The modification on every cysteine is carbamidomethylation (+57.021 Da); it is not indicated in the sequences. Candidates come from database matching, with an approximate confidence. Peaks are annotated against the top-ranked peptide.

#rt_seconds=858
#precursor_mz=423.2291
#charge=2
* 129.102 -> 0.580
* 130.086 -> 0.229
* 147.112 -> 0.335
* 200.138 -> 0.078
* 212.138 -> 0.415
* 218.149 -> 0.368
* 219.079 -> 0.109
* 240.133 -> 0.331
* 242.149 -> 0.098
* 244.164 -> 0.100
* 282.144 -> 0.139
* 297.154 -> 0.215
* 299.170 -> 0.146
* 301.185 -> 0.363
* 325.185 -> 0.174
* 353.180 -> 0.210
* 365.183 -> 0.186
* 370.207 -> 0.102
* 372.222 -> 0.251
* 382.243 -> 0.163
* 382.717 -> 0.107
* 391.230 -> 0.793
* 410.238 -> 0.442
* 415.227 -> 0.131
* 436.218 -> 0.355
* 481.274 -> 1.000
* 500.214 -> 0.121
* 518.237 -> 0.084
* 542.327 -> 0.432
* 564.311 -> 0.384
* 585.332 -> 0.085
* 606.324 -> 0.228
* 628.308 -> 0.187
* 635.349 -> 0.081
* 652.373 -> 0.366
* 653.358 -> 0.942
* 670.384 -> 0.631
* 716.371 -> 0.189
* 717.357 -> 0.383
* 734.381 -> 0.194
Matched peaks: 147.112 y(1); 218.149 y(2); 365.183 y(3); 436.218 y(4); 242.149 b(2); 410.238 b(4); 481.274 b(5); 628.308 b(6); 129.102 y(1)-H2O; 130.086 y(1)-NH3; 200.138 y(2)-H2O; 301.185 y(3)-CH4SO; 372.222 y(4)-CH4SO; 564.311 b(6)-CH4SO; 635.349 b(7)-CH4SO; 382.243 a(4); 391.230 p-CH4SO 2+; 240.133 PAA internal
Proposed peptide: QLPAAM(ox)AK
Est. probability: 0.99
Formula: C36H64N10O11S
Theoretical neutral mass: 844.4477 Da
Error: -4.8 ppm
Share of listed intensity explained: 53%
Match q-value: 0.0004

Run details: Cleaved with trypsin. Recorded with HCD fragmentation (instrument: Orbitrap Fusion Lumos).